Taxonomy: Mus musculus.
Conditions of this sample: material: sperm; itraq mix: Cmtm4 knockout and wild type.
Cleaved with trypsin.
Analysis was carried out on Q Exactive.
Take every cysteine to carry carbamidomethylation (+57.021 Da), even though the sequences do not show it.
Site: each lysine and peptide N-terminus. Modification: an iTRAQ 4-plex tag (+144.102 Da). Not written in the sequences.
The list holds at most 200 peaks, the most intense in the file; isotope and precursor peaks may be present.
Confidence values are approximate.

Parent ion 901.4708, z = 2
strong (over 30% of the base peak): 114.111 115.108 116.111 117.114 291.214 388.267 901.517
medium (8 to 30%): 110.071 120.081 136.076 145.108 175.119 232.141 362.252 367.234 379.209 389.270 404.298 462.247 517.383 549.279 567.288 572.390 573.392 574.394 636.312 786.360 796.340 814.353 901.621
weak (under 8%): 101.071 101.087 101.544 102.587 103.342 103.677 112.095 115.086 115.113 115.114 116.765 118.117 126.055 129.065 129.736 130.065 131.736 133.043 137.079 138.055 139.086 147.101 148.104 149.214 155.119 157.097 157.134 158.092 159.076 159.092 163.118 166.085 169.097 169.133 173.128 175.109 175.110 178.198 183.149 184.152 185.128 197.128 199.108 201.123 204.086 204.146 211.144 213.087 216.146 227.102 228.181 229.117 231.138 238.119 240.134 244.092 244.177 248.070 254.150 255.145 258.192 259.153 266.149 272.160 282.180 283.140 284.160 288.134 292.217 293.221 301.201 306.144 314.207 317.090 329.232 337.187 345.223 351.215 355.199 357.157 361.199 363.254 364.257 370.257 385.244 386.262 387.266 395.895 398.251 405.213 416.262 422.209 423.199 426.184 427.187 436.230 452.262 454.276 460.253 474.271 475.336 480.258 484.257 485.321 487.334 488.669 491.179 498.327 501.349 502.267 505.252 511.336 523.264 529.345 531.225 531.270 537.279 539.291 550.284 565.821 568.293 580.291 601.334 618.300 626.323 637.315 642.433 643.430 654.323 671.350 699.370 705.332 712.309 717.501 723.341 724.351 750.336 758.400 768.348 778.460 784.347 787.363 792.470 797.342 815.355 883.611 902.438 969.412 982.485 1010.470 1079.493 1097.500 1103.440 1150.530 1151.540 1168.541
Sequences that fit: {"SFTSSCPVSAFVPK": "99%"}
Calculated mass: 1800.9324 Da
Matched intensity: 58%
Bonds covered: 12 of 13
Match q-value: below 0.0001
From protein: Oxaloacetate tautomerase FAHD1, mitochondrial (Fahd1, Q8R0F8)
Residues: 121-134
Residues whose order the peaks leave open: P7-V8
Fragment assignments: reporter = 114.111, reporter = 115.108, reporter = 115.113, reporter = 115.114, reporter = 116.111, reporter = 117.114, reporter 13C = 118.117, imm. F = 120.081, imm. C(cam) = 133.043, tag ion = 145.108, SA internal = 159.076, PV-CO internal = 169.133, PV internal = 197.128, a1 = 204.146, b1 = 232.141, SC internal = 248.070, PVS-H2O internal = 266.149, PVS internal = 284.160, SAF-H2O internal = 288.134, y1 = 291.214, y1 13C = 292.217, y1 13C2 = 293.221, SAF internal = 306.144, a2 = 351.215, PVSA internal = 355.199, CPV internal = 357.157, b2-H2O = 361.199, y2-H2O = 370.257, b2 = 379.209, y2 = 388.267, y2 13C = 389.270, VSAF internal = 405.213, a3 = 452.262, b3-H2O = 462.247, b3 = 480.258, y3 = 487.334, PVSAF internal = 502.267, a4 = 539.291, b4-H2O = 549.279, b4-H2O 13C = 550.284, b4 = 567.288, b4 13C = 568.293, PVSAFV internal = 601.334, a5 = 626.323, b5-H2O = 636.312, b5-H2O 13C = 637.315, b5 = 654.323, a6 = 786.360, a6 13C = 787.363, y6 = 792.470, b6-H2O = 796.340, b6-H2O 13C = 797.342, b6 = 814.353, b6 13C = 815.355, b8 = 1010.470, b9-H2O = 1079.493, b9 = 1097.500, b10-H2O = 1150.530, b10-H2O 13C = 1151.540, b10 = 1168.541